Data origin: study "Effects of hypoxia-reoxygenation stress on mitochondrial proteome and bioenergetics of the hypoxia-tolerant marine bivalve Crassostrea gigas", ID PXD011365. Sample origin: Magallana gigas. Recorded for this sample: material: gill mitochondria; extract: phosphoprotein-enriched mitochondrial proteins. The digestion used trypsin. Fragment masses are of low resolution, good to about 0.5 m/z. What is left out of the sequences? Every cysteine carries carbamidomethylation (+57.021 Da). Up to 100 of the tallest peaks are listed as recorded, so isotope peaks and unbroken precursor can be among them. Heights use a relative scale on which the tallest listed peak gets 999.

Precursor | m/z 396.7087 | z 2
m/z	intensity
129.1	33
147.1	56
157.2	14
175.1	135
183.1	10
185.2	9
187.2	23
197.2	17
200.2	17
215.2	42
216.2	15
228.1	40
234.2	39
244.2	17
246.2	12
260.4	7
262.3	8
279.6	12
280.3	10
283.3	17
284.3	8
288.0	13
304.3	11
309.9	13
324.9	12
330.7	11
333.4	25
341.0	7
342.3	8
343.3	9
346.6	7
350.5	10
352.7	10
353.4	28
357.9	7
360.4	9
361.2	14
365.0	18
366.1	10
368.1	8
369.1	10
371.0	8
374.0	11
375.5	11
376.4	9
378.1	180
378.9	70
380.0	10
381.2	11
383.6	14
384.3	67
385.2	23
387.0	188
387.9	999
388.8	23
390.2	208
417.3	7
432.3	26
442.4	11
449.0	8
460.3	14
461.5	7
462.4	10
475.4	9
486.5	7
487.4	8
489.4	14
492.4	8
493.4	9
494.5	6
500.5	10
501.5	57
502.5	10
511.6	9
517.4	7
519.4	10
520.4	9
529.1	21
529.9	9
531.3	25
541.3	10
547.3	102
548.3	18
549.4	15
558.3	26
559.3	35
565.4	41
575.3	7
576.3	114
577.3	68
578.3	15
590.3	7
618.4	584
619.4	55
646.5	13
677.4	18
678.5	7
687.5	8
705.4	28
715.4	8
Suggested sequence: SSADVVSK
P(correct): 99%
Modifications: none | Matched intensity: 53% | Cleavages seen: 6 of 7
Assigned peaks: 129.1: y1-H2O, 175.1: b2, 228.1: b3-H2O, 234.2: y2, 333.4: y3, 353.4: y7²⁺, 387.9: precursor-H2O²⁺, 432.3: y4, 531.3: a6, 547.3: y5, 548.3: y5 M+1, 559.3: b6, 618.4: y6, 619.4: y6 M+1, 705.4: y7